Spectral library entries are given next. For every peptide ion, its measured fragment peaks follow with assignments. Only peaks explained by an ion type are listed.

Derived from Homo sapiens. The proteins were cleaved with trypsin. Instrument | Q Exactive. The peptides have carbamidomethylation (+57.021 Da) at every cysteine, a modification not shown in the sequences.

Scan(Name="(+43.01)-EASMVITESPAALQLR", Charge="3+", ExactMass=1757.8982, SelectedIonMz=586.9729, mass=np.array([145.060, 173.055, 175.119, 215.139, 217.081, 240.134, 244.093, 313.113, 331.124, 353.216, 384.739, 389.184, 416.261, 444.153, 462.163, 529.347, 600.381, 671.420, 768.472, 855.503, 984.541, 1085.590, 1198.674]), rel_int=np.array([2, 6, 1, 7, 2, 1, 3, 9, 3, 1, 6, 1, 2, 10, 4, 8, 32, 25, 100, 57, 25, 82, 40]), assignment=["a1", "b1", "y1", "int. IT", "int. ES", "int. PAA", "b2", "b3-H2O", "b3", "int. PAAL", "y7 2+", "int. ASMV", "y3", "b4-H2O", "b4", "y4", "y5", "y6", "y7", "y8", "y9", "y10", "y11"])
Posterior probability: 85%

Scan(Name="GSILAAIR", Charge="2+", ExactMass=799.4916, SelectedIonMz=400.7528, mass=np.array([175.119, 240.134, 258.144, 271.177, 288.203, 342.216, 359.240, 430.277, 543.362, 656.446]), rel_int=np.array([6, 12, 2, 2, 2, 2, 12, 58, 100, 21]), assignment=["y1", "b3-H2O", "b3", "y2-NH3", "y2", "y3-NH3", "y3", "y4", "y5", "y6"])
Posterior probability: 99%

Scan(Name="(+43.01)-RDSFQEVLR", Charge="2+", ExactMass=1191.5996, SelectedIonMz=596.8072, mass=np.array([120.081, 175.119, 271.176, 288.202, 315.140, 387.272, 516.315, 588.294, 644.372, 789.316, 806.340, 878.473, 905.417, 990.496, 993.502, 1018.489]), rel_int=np.array([1, 6, 2, 1, 2, 5, 4, 100, 7, 17, 28, 31, 16, 10, 37, 17]), assignment=["immonium F", "y1", "y2-NH3", "y2", "b2", "y3", "y4", "precursor-NH3 2+", "y5", "b6-NH3", "b6", "y7", "b7", "a8", "y8", "b8"])
Posterior probability: 85%

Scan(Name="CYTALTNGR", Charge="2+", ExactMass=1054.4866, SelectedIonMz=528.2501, mass=np.array([133.043, 136.076, 175.119, 215.138, 296.107, 324.101, 407.139, 425.150, 430.203, 447.232, 560.317, 631.354, 714.391, 732.401]), rel_int=np.array([1, 4, 2, 1, 21, 3, 6, 5, 1, 15, 21, 33, 4, 100]), assignment=["a1", "immonium Y", "y1", "int. LT", "a2", "b2", "b3-H2O", "b3", "y4-NH3", "y4", "y5", "y6", "y7-H2O", "y7"])
Posterior probability: 99%